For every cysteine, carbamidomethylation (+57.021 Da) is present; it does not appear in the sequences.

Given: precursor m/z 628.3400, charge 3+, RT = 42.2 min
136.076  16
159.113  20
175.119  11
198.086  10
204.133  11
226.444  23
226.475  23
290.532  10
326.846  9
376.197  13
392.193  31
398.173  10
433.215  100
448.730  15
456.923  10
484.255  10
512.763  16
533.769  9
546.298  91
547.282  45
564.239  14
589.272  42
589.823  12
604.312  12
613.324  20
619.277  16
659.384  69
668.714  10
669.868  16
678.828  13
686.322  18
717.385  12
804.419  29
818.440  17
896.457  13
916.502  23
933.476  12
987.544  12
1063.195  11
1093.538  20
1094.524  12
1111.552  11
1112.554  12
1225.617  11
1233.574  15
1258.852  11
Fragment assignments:
mz,ion
175.119,y1
376.197,y4
433.215,y5
546.298,y6
659.384,y7
987.544,y11
589.272,b5
686.322,b6
392.193,b7(2+)
896.457,b8
448.730,b8(2+)
484.255,b9(2+)
512.763,b10(2+)
1111.552,b11
1093.538,b11-H2O
1094.524,b11-NH3
547.282,b11-H2O(2+)
604.312,b12-NH3(2+)
717.385,b14-NH3(2+)
136.076,imm. Y
1112.554,b11 iso1
Peptide call: YRPGDPPLAGSLLIGGSGR (0.99)
Calculated monoisotopic mass: 1882.0061 Da
Mass error: -4.2 ppm
Residues whose order the peaks leave open: Y1-D5, G16-G18

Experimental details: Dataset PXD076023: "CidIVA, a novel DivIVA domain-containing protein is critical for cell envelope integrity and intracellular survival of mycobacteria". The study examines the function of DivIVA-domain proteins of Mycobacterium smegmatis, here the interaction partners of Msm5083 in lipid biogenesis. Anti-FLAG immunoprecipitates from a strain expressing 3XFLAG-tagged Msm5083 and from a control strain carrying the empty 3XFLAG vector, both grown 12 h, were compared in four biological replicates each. Protease used: trypsin. Mass spectrometer orbitrap, fragmentation HCD.